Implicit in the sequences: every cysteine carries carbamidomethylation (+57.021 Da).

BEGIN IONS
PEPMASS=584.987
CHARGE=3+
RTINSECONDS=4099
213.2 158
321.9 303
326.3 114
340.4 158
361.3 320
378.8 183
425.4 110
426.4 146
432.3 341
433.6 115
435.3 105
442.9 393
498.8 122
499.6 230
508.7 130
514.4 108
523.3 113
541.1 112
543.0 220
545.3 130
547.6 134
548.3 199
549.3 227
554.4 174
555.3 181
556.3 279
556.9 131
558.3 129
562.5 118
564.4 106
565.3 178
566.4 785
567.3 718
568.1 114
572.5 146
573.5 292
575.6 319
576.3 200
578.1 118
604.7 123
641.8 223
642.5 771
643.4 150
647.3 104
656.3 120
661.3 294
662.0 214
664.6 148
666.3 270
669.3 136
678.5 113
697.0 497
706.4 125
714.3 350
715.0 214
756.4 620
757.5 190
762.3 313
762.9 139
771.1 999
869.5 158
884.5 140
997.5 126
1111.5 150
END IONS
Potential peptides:
  VIIVEDSIQNPIAGER: 99%
Mods: none | Formula: C76H129N21O26 | Calculated monoisotopic mass: 1751.9418 Da | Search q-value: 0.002 | Protein match: Methionine--tRNA ligase (metG, Q44951) | Location: 658-673 | Measured neutral mass: 1751.939 Da | Order not fixed by the main ion series: V1-I2, S7-I8, Q9-N10, G14-R16
Fragment annotation:
213.2  b2
321.9  y6 2+
326.3  b3
361.3  y3
378.8  y7 2+ or b7 2+
425.4  b4
432.3  y4
435.3  b8 2+
442.9  y8 2+
499.6  y9 2+ or b9 2+
543.0  y10 2+
545.3  y5
547.6  b10-H2O 2+
554.4  b5
642.5  y6
643.4  y6 isotope
697.0  b13 2+
714.3  y13 2+
756.4  y7 or b7
771.1  y14 2+
869.5  b8
884.5  y8
997.5  y9 or b9
1111.5  b10

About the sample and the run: The sample was obtained from Borreliella burgdorferi. The sample: run type: fraction series; strain: B31-5A4; material: cell lysate; medium: BSK-II medium; extract: glycerol gradient 10-40% fraction; fraction: fraction 2. Enzyme used for proteolysis: trypsin. Acquisition details: instrument LTQ Orbitrap Velos, fragmentation CID. Fragment masses are of low resolution, good to about 0.5 m/z.